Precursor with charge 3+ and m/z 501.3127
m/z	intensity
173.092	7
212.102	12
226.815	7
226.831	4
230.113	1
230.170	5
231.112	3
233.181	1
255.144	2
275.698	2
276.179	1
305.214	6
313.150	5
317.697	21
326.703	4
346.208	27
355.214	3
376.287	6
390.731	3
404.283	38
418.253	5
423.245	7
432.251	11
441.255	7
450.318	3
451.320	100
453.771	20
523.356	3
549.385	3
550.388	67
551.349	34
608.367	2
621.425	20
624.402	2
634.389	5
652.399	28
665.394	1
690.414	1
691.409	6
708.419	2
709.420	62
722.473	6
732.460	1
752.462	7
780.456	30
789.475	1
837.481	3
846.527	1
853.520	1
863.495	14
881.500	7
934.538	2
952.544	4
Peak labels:
y1 +K(tmtpro): 451.320
y2 +V: 550.388
y2^2: 275.698
y3 +A: 621.425
y4 +T: 722.473
b1 +(tmtpro)-V: 404.283
b2 +F: 551.349
b3 +T: 652.399
b4 +G: 709.420
b5 +A: 780.456
b6 +T: 881.500
b7 +A: 952.544
b3-H2O: 634.389
b4-H2O: 691.409
b6-H2O: 863.495
b7-H2O: 934.538
a1: 376.287
a2: 523.356
a3: 624.402
a5: 752.462
int AT: 173.092
int TGA-H2O: 212.102
int TGA: 230.113
tag ion: 305.214
Suggested sequence: (tmtpro)-VFTGATAVK(tmtpro)
Estimated probability: 0.99
Also possible: nothing close
PTMs: a TMTpro tag on the N-terminus and a TMTpro tag on K9
Formula: C57[13C]14H118N12[15N]4O18
Monoisotopic mass: 1500.9161 Da
Matched intensity: 75%
Cleavages seen: 8 of 8
Protein match: Signal peptide peptidase (sppA, Q6MP04)
Residues: 219-227
Protein's organism: Bdellovibrio bacteriovorus

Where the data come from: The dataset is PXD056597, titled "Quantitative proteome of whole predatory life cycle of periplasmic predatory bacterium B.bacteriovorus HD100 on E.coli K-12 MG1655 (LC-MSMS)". The sample was obtained from Bdellovibrio bacteriovorus HD100. Sample conditions: strain: HD100 and K-12 MG1655; material: cell pellet; genotype: wild type; medium: Ca/HEPES buffer. The enzyme used for digestion was trypsin. Note that the instrument was Orbitrap Fusion Lumos.